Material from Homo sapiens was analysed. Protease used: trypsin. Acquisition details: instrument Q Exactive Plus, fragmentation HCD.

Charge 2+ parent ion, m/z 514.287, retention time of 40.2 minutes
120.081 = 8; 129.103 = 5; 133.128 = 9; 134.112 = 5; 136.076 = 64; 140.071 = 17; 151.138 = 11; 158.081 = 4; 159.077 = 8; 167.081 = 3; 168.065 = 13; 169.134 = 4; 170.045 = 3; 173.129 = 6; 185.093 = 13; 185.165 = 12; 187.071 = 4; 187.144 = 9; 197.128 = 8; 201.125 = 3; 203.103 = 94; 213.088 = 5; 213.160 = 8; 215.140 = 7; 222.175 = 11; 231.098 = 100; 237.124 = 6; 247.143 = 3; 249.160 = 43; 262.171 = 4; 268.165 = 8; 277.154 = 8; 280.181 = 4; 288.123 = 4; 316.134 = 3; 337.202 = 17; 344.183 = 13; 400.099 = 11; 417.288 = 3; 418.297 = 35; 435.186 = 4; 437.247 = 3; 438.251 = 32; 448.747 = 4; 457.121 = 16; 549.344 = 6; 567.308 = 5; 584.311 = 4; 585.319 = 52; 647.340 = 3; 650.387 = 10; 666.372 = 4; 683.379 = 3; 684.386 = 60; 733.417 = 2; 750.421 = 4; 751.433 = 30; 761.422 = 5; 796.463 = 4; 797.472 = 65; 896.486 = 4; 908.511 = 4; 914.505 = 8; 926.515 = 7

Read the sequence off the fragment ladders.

The precursor ion (m/z 514.287, charge 2+) has a neutral mass of 1026.559 Da.

y series read C-terminus first; origin at water plus a proton (19.018):
y1 151.138: +132.120 = K(+4.03)
y2 280.181: +129.043 = E
y3 337.202: +57.021 = G
y4 438.251: +101.049 = T
y5 585.319: +147.068 = F
y6 684.386: +99.067 = V
y7 797.472: +113.086 = L/I
y8 926.515: +129.043 = E
How far from the last y ion to MH+? 101.05 = T

With a proton (1.007) as the starting point, the b ladder from the N-terminus reads:
b2 231.098: +230.091 = a gap (could be E + T, or M + V, in either order)
b3 344.183: +113.085 = L/I

The match is the peptide TEIVFTGEK(+4.03). Its calculated mass is 1026.554 Da. These steps cannot tell L from I.

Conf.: 99%
What each peak is:
151.138	y1
280.181	y2
337.202	y3
438.251	y4
585.319	y5
684.386	y6
797.472	y7
926.515	y8
231.098	b2
344.183	b3
133.128	y1-H2O
134.112	y1-NH3
262.171	y2-H2O
567.308	y5-H2O
666.372	y6-H2O
908.511	y8-H2O
213.088	b2-H2O
203.103	a2
159.077	internal TG
185.165	internal IV-CO
187.071	internal GE
213.160	internal IV
247.143	internal VF
435.186	internal FTGE
120.081	Imm-F